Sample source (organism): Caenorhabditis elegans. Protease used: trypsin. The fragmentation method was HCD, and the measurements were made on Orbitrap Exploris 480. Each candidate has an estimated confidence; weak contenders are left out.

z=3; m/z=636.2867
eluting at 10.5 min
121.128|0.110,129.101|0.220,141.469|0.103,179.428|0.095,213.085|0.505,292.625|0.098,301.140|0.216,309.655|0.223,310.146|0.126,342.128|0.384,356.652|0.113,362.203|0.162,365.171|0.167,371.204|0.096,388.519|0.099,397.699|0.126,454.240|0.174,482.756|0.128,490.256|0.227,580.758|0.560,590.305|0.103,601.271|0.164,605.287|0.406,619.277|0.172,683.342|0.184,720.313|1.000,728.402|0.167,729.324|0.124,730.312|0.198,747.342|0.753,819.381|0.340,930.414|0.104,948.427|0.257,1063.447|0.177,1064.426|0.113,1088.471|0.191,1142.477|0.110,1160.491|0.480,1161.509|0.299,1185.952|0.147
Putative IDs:
1. KQNM(+15.99)TQPDEVDDGASQK (very strong)
PTMs: oxidation on M4; Calculated monoisotopic mass: 1905.8374 Da; Matched intensity: 80%; Backbone bonds with an ion: 10 of 16; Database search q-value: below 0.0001; From protein: ATP-dependent DNA helicase II subunit 2 (cku-80, Q21829); Organism: Caenorhabditis elegans; Measured neutral mass: 1905.838 Da
Annotation: y1-H2O (129.101), internal PD (213.085), b5-H2O++ (301.140), b5++ (310.146), internal PDE (342.128), y3 (362.203), b6-H2O++ (365.171), b3 (371.204), b4-CH4SO (454.240), y5 (490.256), y11++ (580.758), b5-H2O (601.271), y6 (605.287), b5 (619.277), b6-CH4SO (683.342), y7 (720.313), b6-H2O (729.324), b6-NH3 (730.312), b6 (747.342), y8 (819.381), y9-H2O (930.414), y9 (948.427), y10 (1063.447), b9 (1088.471), y11-H2O (1142.477), y11 (1160.491)